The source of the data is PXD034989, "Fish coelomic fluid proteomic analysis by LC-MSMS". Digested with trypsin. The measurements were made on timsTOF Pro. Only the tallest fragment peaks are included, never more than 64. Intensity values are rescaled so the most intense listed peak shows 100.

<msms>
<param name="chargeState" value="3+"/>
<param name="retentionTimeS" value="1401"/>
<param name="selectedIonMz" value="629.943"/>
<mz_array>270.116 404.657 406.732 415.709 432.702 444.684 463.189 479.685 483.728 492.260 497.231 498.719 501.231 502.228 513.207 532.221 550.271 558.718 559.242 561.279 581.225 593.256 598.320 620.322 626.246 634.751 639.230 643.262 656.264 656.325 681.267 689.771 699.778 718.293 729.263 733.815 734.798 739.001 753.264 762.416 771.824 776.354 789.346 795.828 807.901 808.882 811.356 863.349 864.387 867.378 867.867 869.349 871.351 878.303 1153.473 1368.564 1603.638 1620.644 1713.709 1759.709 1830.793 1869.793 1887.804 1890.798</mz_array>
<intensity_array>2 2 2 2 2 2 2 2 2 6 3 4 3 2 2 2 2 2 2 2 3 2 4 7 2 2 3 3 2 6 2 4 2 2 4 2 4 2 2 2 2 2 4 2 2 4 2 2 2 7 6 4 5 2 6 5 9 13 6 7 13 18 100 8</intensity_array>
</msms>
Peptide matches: {"GPLDHDHDHEDQAHHK": "99%"}
Mods: none; Chemical formula: C78H110N28O28; Intensity explained: 55%; Backbone bonds with an ion: 10 of 15; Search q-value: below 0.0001
Fragment matches: 492.260 y4 | 620.322 y5 | 864.387 y7 | 432.702 y7²⁺ | 501.231 y8²⁺ | 1368.564 y11 | 1620.644 y13 | 867.378 y14²⁺ | 1830.793 y15 | 1153.473 b10 | 634.751 b11²⁺ | 871.351 b15²⁺ | 1603.638 y13-NH3 | 869.349 b8-H2O | 689.771 b12-H2O²⁺ | 1887.804 precursor